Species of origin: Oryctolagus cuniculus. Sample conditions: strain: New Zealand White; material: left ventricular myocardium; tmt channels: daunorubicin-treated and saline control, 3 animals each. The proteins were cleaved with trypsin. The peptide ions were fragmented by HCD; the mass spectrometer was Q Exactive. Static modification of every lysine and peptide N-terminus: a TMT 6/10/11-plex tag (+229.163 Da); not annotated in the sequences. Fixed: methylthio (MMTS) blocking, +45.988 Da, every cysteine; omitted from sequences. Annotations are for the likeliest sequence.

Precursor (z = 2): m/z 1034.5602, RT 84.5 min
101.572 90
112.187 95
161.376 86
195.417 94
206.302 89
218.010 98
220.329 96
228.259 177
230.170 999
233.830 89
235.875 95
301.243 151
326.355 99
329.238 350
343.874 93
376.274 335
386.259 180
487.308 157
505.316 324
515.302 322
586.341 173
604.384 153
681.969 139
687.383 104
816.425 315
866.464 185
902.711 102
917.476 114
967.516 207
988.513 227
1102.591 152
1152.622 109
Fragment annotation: y1 +K 376.274, y2 +E 505.316, y3 +V 604.384, y5 +CL 866.464, y6 +T 967.516, b1 +V 329.238, b2 +G 386.259, b3 +E 515.302, b4 +A 586.341, b5 +T 687.383, b6 +E 816.425, b7 +T 917.476, b8 +A 988.513, a1 301.243, a3 487.308, whole tag 230.170
Best match: VGEATETALTCLVEK
Probability correct: 0.99
Mods: only the fixed ones; Formula: C83[13C]8H156N18[15N]2O29S2; Precursor mass error: +2.9 ppm; Bonds covered: 13 of 14; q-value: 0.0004